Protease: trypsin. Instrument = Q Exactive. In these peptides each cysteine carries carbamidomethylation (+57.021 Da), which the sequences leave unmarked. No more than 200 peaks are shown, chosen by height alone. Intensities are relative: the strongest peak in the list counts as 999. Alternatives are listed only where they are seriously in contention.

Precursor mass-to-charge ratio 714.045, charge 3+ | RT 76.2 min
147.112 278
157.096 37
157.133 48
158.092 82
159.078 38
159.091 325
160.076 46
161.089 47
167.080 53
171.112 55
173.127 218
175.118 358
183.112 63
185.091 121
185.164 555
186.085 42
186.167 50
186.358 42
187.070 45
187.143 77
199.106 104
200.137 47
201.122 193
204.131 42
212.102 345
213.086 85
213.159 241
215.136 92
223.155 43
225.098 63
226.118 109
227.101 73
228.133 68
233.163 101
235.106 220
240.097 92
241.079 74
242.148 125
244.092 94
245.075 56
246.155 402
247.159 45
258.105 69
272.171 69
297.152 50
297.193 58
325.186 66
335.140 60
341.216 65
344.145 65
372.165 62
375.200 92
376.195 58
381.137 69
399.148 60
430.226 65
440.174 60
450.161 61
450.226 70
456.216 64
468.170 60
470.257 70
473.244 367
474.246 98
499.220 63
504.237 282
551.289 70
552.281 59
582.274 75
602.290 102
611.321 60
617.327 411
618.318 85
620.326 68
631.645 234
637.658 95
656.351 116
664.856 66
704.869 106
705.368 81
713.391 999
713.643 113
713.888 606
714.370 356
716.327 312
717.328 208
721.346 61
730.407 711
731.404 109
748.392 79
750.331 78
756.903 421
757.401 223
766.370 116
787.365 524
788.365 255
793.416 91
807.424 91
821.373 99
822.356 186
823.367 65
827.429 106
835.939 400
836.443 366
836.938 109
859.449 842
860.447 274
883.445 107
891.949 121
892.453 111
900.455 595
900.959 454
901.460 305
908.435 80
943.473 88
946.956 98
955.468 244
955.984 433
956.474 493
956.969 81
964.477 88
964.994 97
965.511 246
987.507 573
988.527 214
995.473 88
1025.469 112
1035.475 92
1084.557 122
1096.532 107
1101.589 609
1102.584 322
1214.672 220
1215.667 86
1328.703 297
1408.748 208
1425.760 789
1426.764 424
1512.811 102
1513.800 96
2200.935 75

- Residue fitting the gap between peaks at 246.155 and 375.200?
  The match is glutamate (E): gap 129.045, residue mass 129.043.

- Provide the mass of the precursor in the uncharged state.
  The m/z less the proton mass (1.00728), all multiplied by 3, is 2139.113 Da.

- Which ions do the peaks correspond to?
  y_1: 175.118
y_2: 246.155
y_3: 375.200
y_4: 504.237
y_5: 617.327
y_6: 730.407
y_7: 859.449
y_7^2: 430.226
y_9: 1101.589
y_9^2: 551.289
y_10: 1214.672
y_11: 1328.703
y_11^2: 664.856
y_12: 1425.760
y_13: 1512.811
y_13^2: 756.903
y_14^2: 807.424
y_15^2: 835.939
y_16^2: 900.455
y_17^2: 964.477
b_2: 213.159
b_3: 341.216
b_4: 470.257
y_1-NH3: 158.092
y_9-NH3: 1084.557
y_11-NH3^2: 656.351
y_12-NH3: 1408.748
y_12-NH3^2: 704.869
y_13-NH3^2: 748.392
y_15-NH3^2: 827.429
y_16-NH3^2: 891.949
y_17-H2O^2: 955.468
y_17-NH3^2: 955.984
b_9-H2O: 908.435
a_2: 185.164
internal-SP-CO: 157.096
internal-SP-H2O: 167.080
internal-SP: 185.091
internal-EG: 187.070
internal-NL-CO: 200.137
internal-PN: 212.102
internal-NL: 228.133
internal-QE-H2O: 240.097
internal-LQ: 242.148
internal-QE: 258.105
internal-PNL: 325.186
a_2 iso1: 186.167
y_2 iso1: 247.159
y_12-NH3^2 iso1: 705.368
y_6 iso1: 731.404
y_13^2 iso1: 757.401
y_15^2 iso1: 836.443
y_15^2 iso2: 836.938
y_7 iso1: 860.447
y_16-NH3^2 iso1: 892.453
y_16^2 iso1: 900.959
y_16^2 iso2: 901.460
y_9 iso1: 1102.584
y_10 iso1: 1215.667
y_12 iso1: 1426.764

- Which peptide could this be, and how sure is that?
  VLQEGTSPNLNKELLEEAR [99%]

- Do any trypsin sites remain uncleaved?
  Missed cleavages: 1; C-terminal to K12.

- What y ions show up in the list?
  y1, y2, y3, y4, y5, y6, y7, y9, y10, y11, y12, y13, y14, y15, y16 and y17.

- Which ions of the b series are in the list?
  b2, b3 and b4.

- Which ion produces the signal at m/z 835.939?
  The peak at m/z 835.939 is assigned to y_15^2, which represents the last 15 residues (GTSPNLNKELLEEAR), charge 2+.